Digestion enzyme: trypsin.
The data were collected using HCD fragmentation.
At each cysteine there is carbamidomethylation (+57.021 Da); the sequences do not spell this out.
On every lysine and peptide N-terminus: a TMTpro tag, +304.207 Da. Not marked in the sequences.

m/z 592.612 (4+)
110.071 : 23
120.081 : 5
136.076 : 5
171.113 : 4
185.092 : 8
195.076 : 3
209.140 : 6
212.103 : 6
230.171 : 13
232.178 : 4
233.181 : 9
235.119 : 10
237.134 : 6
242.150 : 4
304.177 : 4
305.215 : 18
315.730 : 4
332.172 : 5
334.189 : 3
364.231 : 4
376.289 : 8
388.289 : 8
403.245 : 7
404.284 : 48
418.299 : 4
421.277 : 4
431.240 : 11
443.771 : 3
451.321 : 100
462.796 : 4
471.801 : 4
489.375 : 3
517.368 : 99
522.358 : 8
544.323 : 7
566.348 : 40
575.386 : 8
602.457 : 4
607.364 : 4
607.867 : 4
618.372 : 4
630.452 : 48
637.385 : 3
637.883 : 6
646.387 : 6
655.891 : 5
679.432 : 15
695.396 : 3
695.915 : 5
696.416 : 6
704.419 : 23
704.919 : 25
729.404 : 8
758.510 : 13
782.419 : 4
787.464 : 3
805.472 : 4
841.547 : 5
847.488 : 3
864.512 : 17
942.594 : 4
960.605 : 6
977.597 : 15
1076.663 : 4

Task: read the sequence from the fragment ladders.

Precursor: m/z 592.612; charge: 4+; neutral mass: 2366.419 Da.

y ions in order from the C-terminus, measured from water plus a proton (19.018):
y1 451.321: +432.303 = K(+304.21)
y2 566.348: +115.027 = D
y3 679.432: +113.084 = L/I
y5 864.512: +185.080 = a gap that may be A + N, or G + Q (this step gives no order)
y6 977.597: +113.085 = L/I
y7 1076.663: +99.066 = V
From the last y ion to the whole peptide (MH+): 1290.76 = residues left unassigned

The b ladder begins at 1.007 (a proton) and is read from the N-terminus:
b1 404.284: +403.277 = V with the terminal +304.21
b2 517.368: +113.084 = L/I
b3 630.452: +113.084 = L/I
b4 758.510: +128.058 = Q
b6 960.605: +202.095 = a gap that may be A + M, or T + T (this step gives no order)

Given the precursor mass, the b ion at 960.605 and the y ion at 1076.663 break bonds that are 331.17 apart: residues left unassigned

Combined: VLLQ<202.095><331.17>VL<185.080>LDK. These steps give only the mass of each gap. L is written for L/I.

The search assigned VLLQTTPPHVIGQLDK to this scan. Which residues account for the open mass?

The gap of 202.095 is TT, calculated 202.095.
The gap of 331.17 is PPH, calculated 331.164.
The gap of 185.080 is GQ, calculated 185.080.
The peptide's calculated mass is 2366.418 Da.

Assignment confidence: secure, 99%
Assigned peaks: {"H immonium": 110.071, "int(IG)": 171.113, "int(HV-CO)": 209.140, "int(PH)": 235.119, "int(HV)": 237.134, "int(LQ)": 242.150, "cleaved tag": 305.215, "int(PPH)": 332.172, "int(PHV)": 334.189, "a1+": 376.289, "b1+": 404.284, "int(PPHV)": 431.240, "y1+": 451.321, "a2+": 489.375, "b2+": 517.368, "int(PPHVI)": 544.323, "y2+": 566.348, "a3+": 602.457, "y8++": 607.364, "y8++ iso1": 607.867, "b3+": 630.452, "b9-H2O++": 637.385, "b9++": 646.387, "y9++": 655.891, "y3+": 679.432, "y10++": 704.419, "y10++ iso1": 704.919, "b4+": 758.510, "y12++": 805.472, "b5-H2O+": 841.547, "y5-NH3+": 847.488, "y5+": 864.512, "b6-H2O+": 942.594, "b6+": 960.605, "y6+": 977.597, "y7+": 1076.663}